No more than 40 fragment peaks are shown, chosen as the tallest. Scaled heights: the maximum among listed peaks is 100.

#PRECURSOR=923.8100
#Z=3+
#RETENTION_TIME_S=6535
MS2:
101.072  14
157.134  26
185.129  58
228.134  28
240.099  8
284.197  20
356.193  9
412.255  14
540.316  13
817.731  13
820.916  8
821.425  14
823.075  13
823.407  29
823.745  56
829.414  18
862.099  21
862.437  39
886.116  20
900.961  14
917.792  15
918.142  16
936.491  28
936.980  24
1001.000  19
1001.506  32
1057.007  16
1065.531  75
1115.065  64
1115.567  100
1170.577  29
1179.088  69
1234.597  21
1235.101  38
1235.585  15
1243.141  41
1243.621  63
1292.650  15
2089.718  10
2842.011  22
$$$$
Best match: LAVQQVEEAQQLREHQEALHQQR selected as M+1
Confidence: fairly confident
Elemental formula: C116H190N40O39
Explained intensity: 71%
Organism: Homo sapiens
Measured neutral mass: 2768.408 Da (M+1 peak)
Order not fixed by the main ion series: L1-A2, Q10-R23
Marked peaks:
* 101.07 = immonium Q
* 157.13 = a2
* 185.13 = b2
* 228.13 = int(VQ)
* 284.20 = b3
* 356.19 = int(VQQ)
* 412.26 = b4
* 540.32 = b5
* 862.10 = y21^3
* 862.44 = y21^3+i
* 900.96 = y14^2
* 917.79 = precursor-NH3^3
* 936.49 = y15^2
* 1001.00 = y16^2
* 1001.51 = y16^2+i
* 1057.01 = y17-NH3^2
* 1065.53 = y17^2
* 1115.07 = y18^2
* 1115.57 = y18^2+i
* 1170.58 = y19-NH3^2
* 1179.09 = y19^2
* 1234.60 = y20-NH3^2
* 1235.10 = y20-NH3^2+i
* 1243.14 = y20^2
* 1292.65 = y21^2

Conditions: Sample origin: Homo sapiens. Sample conditions: material: cells; extract: HLA class I bound peptides (immunoprecipitation); fraction: SCX fraction 3. Fragmentation method: HCD.